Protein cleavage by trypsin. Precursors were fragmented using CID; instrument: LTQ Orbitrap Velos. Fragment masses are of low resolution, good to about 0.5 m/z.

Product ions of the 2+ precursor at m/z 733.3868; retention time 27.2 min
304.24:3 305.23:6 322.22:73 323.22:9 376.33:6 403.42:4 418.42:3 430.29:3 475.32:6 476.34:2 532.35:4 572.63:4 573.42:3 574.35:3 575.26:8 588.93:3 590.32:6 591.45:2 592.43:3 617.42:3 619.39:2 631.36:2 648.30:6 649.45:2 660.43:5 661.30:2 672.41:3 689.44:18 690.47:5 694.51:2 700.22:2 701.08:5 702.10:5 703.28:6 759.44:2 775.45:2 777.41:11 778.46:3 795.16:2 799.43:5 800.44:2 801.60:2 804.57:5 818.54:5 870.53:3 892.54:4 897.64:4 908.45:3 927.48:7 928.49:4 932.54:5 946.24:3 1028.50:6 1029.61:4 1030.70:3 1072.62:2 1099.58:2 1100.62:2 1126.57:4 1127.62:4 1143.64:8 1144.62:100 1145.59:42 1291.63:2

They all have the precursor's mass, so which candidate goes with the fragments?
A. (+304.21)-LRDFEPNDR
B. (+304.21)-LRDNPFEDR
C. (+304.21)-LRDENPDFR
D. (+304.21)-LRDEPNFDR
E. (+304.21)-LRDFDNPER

Answer: C, (+304.21)-LRDENPDFR. A count of matched b and y ions gives 7 for A, 7 for B, 13 for C, 10 for D and 8 for E.

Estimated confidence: 0.99
Ions assigned:
304.24	y2-H2O
305.23	y2-NH3
322.22	y2
418.42	b1
574.35	b2
631.36	y5-NH3
648.30	y5
649.45	y5+i
672.41	b3-NH3
689.44	b3
690.47	b3+i
759.44	y6-H2O
777.41	y6
778.46	y6+i
818.54	b4
892.54	y7
932.54	b5
1029.61	b6
1030.70	b6+i
1126.57	b7-H2O
1127.62	b7-NH3
1144.62	b7
1145.59	b7+i
1291.63	b8